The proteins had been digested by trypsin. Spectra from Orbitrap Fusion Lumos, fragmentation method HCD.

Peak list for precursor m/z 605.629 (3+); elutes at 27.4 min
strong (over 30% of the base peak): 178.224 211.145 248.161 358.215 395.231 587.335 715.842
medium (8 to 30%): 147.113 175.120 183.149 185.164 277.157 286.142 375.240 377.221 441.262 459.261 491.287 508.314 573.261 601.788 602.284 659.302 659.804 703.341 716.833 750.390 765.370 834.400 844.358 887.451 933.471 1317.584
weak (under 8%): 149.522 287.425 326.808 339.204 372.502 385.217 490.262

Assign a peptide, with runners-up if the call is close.
GDIVIDGGNSHYPDSIR
Probability: 99%

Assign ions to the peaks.
175.120: y1; 286.142: b3; 358.215: y3-NH3; 375.240: y3; 385.217: b4; 490.262: y4; 573.261: y10^2; 601.788: y11^2; 602.284: y11^2 13C; 659.302: y12^2; 659.804: y12^2 13C; 715.842: y13^2; 750.390: y6; 765.370: y14^2; 887.451: y7; 1317.584: y12

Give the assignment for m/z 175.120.
m/z 175.120 is identified as y1, representing the last residue (R), charge 1+.

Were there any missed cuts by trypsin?
The peptide contains none.